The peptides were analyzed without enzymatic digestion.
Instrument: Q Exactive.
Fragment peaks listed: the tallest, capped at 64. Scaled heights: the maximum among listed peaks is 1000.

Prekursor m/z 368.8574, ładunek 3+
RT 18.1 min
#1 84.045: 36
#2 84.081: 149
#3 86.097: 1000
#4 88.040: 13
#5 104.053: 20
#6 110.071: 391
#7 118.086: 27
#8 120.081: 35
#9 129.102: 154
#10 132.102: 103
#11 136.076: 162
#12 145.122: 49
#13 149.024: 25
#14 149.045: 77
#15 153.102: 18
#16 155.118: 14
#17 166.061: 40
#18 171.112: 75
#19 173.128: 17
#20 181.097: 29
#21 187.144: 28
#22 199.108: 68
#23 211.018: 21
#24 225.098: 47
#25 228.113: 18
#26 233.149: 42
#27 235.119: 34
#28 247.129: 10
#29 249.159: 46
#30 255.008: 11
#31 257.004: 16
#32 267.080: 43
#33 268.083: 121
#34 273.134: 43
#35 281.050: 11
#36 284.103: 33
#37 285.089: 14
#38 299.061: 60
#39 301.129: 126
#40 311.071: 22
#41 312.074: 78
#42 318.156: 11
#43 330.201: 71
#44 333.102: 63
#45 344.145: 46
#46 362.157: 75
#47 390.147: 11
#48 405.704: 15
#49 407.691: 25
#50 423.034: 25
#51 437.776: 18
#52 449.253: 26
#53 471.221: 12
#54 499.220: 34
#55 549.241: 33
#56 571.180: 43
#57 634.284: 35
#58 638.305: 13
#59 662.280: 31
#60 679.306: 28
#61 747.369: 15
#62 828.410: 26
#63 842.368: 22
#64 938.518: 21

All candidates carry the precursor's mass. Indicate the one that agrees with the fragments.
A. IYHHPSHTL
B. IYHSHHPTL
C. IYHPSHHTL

Final answer: B, IYHSHHPTL. Ion types: b and y; matched: 3 for A, 5 for B and 3 for C.

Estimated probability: 99%
What each peak is:
* 86.097 = L/I immonium
* 110.071 = H immonium
* 132.102 = y1
* 136.076 = Y immonium
* 171.112 = int. PT-CO
* 181.097 = int. PT-H2O
* 199.108 = int. PT
* 225.098 = int. HS
* 233.149 = y2
* 235.119 = int. HP
* 249.159 = a2
* 273.134 = int. YH-CO
* 301.129 = int. YH
* 330.201 = y3
* 344.145 = int. HSH-H2O
* 362.157 = int. HSH
* 405.704 = y7-H2O(2+)
* 449.253 = y4-H2O
* 638.305 = b5
* 828.410 = y7